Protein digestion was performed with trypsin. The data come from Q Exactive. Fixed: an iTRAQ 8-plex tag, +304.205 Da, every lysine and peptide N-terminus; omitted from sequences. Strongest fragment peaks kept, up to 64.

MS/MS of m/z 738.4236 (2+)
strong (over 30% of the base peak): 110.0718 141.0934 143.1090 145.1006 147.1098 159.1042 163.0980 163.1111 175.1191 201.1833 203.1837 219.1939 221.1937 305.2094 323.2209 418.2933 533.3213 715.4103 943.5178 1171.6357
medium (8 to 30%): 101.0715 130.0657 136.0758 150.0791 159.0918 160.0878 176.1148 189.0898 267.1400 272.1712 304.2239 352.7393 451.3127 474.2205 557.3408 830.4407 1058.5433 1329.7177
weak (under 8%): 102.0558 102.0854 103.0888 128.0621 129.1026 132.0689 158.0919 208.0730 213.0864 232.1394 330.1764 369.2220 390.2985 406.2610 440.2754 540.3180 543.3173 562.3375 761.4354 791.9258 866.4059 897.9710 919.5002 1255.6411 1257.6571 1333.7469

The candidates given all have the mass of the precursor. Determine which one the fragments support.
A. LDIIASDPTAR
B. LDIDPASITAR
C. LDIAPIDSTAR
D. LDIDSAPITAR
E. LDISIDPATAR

Option D: LDIDSAPITAR.

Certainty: firm, 99%
Ions assigned:
y1-NH3 158.0919
y1 175.1191
y3-NH3 330.1764
a1 390.2985
b1 418.2933
b2 533.3213
y5-NH3 540.3180
y5 557.3408
y7 715.4103
b4 761.4354
y8 830.4407
b6 919.5002
y9 943.5178
y10 1058.5433